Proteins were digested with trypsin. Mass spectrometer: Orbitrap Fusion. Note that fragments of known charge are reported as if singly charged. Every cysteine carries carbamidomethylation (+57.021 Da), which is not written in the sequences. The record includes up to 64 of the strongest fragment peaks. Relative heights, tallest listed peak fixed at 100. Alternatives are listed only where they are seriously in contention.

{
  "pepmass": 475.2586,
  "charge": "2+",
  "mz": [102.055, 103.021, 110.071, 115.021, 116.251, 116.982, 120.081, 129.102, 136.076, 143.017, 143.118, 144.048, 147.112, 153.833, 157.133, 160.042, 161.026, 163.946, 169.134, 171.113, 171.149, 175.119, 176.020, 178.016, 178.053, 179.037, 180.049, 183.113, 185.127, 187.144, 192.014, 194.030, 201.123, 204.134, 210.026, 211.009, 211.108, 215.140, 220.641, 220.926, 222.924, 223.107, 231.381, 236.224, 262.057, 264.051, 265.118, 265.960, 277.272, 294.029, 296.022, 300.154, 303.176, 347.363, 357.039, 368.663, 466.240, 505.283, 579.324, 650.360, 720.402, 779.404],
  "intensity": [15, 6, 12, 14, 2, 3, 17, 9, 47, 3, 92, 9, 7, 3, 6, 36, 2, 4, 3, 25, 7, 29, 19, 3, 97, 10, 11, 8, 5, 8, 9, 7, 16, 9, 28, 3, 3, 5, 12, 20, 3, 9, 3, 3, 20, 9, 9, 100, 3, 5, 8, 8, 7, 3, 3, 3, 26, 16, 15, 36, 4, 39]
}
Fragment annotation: {"102.055": "immonium E", "136.076": "immonium Y", "143.118": "a2", "171.113": "b2", "175.119": "y1", "300.154": "b3", "303.176": "y2", "466.240": "y3", "579.324": "y4", "650.360": "y5", "779.404": "y6"}
Peptide candidates:
- GLEALYQR	99%
Modifications: none
Formula: C42H68N12O13
Error: -0.2 ppm
Bonds covered: 6 of 7
Measured neutral mass: 948.503 Da
Order not fixed by the main ion series: G1-L2